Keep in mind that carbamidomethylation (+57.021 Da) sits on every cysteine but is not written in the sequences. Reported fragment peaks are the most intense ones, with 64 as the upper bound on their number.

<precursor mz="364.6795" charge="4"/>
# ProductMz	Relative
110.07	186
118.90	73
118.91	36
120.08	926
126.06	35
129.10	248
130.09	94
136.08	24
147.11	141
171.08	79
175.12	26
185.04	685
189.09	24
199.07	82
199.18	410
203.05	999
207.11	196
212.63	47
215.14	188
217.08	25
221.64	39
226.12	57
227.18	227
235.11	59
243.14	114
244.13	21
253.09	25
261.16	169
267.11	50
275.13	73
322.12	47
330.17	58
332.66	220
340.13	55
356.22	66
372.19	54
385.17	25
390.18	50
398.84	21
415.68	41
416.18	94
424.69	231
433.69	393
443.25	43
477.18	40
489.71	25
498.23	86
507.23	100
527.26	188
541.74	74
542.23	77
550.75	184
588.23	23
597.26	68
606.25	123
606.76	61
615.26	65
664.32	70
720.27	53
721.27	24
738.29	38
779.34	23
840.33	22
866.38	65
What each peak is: 147.11: y1; 261.16: y2; 527.26: y4; 664.32: y5; 332.66: y5++; 779.34: y6; 390.18: y6++; 866.38: y7; 433.69: y7++; 507.23: y8++; 550.75: y9++; 615.26: y10++; 227.18: b2; 356.22: b3; 443.25: b4; 129.10: y1-H2O; 130.09: y1-NH3; 244.13: y2-NH3; 372.19: y3-H2O; 424.69: y7-H2O++; 498.23: y8-H2O++; 541.74: y9-H2O++; 542.23: y9-NH3++; 606.76: y10-NH3++; 199.18: a2; 189.09: internal Q[Deamidated]S-CO; 199.07: internal Q[Deamidated]S-H2O; 207.11: internal SF-CO; 215.14: internal LQ[Deamidated]-CO; 217.08: internal Q[Deamidated]S; 235.11: internal SF; 243.14: internal LQ[Deamidated]; 253.09: internal DH; 267.11: internal HE; 275.13: internal HH; 322.12: internal SDH-H2O; 330.17: internal LQ[Deamidated]S; 340.13: internal SDH; 110.07: immonium H; 120.08: immonium F
Shortlist:
1) LLQ[Deamidated]SFSDHHENK (confidence 0.99)
Formula: C63H94N18O22 | Mass error: +6.8 ppm | Bonds covered: 9 of 11 | Protein match: Short transient receptor potential channel 4-associated protein (TRPC4AP, Q8TEL6) | Protein positions: 461-472 | Taxon: Homo sapiens

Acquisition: This sample is of Homo sapiens origin. Protease for the digest: trypsin. Fragmentation method: HCD.